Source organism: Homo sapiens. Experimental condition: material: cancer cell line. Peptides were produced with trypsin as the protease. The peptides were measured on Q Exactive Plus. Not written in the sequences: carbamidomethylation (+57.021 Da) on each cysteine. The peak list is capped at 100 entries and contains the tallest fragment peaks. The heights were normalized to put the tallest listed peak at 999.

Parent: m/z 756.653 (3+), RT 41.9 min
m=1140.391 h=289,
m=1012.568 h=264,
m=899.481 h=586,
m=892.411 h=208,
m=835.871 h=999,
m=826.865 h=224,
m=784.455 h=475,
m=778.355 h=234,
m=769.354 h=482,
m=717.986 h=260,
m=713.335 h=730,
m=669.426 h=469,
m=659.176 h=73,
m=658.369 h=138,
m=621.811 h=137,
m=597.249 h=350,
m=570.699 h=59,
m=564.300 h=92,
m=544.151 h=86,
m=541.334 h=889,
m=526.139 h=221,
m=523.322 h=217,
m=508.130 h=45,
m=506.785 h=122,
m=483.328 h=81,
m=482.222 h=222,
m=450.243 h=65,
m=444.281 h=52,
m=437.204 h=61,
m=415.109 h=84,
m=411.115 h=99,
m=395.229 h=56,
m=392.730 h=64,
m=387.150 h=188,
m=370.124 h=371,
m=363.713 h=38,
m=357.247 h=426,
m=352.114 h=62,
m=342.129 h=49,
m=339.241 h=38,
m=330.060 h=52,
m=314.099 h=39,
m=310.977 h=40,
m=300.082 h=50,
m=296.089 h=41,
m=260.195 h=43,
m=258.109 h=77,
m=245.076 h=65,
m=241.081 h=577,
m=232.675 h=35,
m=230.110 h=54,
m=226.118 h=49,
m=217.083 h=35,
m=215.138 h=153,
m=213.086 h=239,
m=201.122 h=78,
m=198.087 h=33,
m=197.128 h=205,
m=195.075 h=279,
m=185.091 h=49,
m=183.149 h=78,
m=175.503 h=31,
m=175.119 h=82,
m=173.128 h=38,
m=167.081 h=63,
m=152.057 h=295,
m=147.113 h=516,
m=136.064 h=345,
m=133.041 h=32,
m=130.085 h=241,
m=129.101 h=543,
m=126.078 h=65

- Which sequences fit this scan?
  1) QEEIDES[+79.9663]DDDLDDKPSPIK (confidence 0.99)

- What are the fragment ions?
  y1-H2O at 129.10, y1-NH3 at 130.09, y1 at 147.11, PS-H2O internal at 167.08, PS internal at 185.09, DE-CO internal at 217.08, a2 at 230.11, b2-NH3 at 241.08, DE internal at 245.08, b2 at 258.11, y2 at 260.20, y3-H2O at 339.24, y3 at 357.25, b3-NH3 at 370.12, b3 at 387.15, y7^2 at 392.73, PSPI internal at 395.23, y4 at 444.28, y8^2 at 450.24, b4-H2O at 482.22, y9^2 at 506.79, y5-H2O at 523.32, y5 at 541.33, y10^2 at 564.30, b5-H2O at 597.25, y11^2 at 621.81, y6 at 669.43, y14-H3PO4^2 at 778.36, y7 at 784.46, y15-H3PO4^2 at 835.87, y16-H3PO4^2 at 892.41, y8 at 899.48, y9 at 1012.57

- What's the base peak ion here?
  The annotation at m/z 835.871 is y15-H3PO4^2, which stands for the last 15 residues (DESDDDLDDKPSPIK), charge 2+ after loss of phosphoric acid.

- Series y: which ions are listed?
  y1, y2, y3, y4, y5, y6, y7, y8, y9, y10 and y11.